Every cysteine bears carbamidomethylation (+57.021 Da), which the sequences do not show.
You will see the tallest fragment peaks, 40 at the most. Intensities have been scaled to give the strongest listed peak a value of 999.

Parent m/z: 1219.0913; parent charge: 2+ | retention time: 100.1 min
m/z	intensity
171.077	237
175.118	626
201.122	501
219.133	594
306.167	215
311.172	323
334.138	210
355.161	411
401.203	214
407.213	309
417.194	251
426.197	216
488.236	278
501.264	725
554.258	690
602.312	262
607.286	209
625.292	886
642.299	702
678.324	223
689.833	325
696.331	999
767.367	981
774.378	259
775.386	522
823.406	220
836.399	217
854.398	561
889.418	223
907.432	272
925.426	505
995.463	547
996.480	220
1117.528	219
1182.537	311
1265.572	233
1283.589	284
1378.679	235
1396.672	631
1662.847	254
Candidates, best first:
- [Gln->pyro-Glu]-QKDQAAAASAAADTISTLDAFTSSL 0.98
Calculated monoisotopic mass: 2436.1656 Da; Error: +1.0 ppm; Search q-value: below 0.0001; Source protein: Uncharacterized protein (PTTT1_LOCUS10776, A0A8J9S4S7); Residues: 158-182
Marked peaks: y2-H2O at 201.122 | y2 at 219.133 | y3 at 306.167 | internal-DAF at 334.138 | b3 at 355.161 | internal-ADTI at 401.203 | y4 at 407.213 | internal-DTIS at 417.194 | b5 at 554.258 | b6-H2O at 607.286 | b6 at 625.292 | b14(2+) at 642.299 | b7-H2O at 678.324 | b15-H2O(2+) at 689.833 | b7 at 696.331 | b8 at 767.367 | b9-H2O at 836.399 | b9 at 854.398 | b10-H2O at 907.432 | b10 at 925.426 | b11 at 996.480 | b13 at 1182.537 | b14-H2O at 1265.572 | b14 at 1283.589 | b15-H2O at 1378.679 | b15 at 1396.672

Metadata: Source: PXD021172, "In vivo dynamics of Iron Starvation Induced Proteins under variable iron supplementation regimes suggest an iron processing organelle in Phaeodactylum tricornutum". Derived from Phaeodactylum tricornutum. enzyme=trypsin. Tandem mass spectra were obtained on Q Exactive Plus.